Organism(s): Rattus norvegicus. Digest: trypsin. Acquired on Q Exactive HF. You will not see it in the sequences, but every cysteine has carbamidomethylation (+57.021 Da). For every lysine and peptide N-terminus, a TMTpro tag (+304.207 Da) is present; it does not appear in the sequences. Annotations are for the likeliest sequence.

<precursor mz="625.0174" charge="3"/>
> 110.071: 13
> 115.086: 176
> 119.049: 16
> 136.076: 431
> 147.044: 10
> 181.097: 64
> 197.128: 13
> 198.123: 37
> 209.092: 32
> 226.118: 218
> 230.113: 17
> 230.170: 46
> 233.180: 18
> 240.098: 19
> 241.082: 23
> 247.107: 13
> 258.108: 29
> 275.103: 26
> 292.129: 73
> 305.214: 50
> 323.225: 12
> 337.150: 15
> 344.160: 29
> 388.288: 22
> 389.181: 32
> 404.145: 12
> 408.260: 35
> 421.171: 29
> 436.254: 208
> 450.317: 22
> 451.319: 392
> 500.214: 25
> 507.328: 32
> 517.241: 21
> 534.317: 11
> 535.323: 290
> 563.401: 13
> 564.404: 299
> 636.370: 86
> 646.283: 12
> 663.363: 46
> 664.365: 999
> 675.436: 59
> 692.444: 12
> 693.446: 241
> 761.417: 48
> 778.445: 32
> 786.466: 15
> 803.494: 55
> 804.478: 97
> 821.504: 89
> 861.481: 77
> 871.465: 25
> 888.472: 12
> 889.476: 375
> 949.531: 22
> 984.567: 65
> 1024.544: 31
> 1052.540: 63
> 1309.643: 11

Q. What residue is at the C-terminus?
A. K = lysine.

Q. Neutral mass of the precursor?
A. From (m/z − 1.00728) × 3 we get 1872.030 Da.

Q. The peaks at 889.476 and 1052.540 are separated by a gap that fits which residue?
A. Gap: 163.064 | Match: tyrosine (Y) | Residue mass: 163.063

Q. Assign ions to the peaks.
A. {"y1": 451.319, "y2": 564.404, "y3": 693.446, "y4": 821.504, "y5": 984.567, "b1": 436.254, "b2": 535.323, "b3": 664.365, "b4": 761.417, "b5": 889.476, "b6": 1052.540, "b8": 1309.643, "y3-H2O": 675.436, "y4-H2O": 803.494, "y4-NH3": 804.478, "b5-H2O": 871.465, "a1": 408.260, "a2": 507.328, "a3": 636.370, "a5": 861.481, "a6": 1024.544, "PQ-CO internal": 198.123, "PQ internal": 226.118, "QE-CO internal": 230.113, "QE-H2O internal": 240.098, "QE internal": 258.108, "QY internal": 292.129, "PQY internal": 389.181, "YQE internal": 421.171, "PQYQ internal": 517.241, "PQYQE internal": 646.283, "immonium Y": 136.076, "cleaved tag": 305.214}

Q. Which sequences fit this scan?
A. MVEPQYQELK
Assignment confidence: very high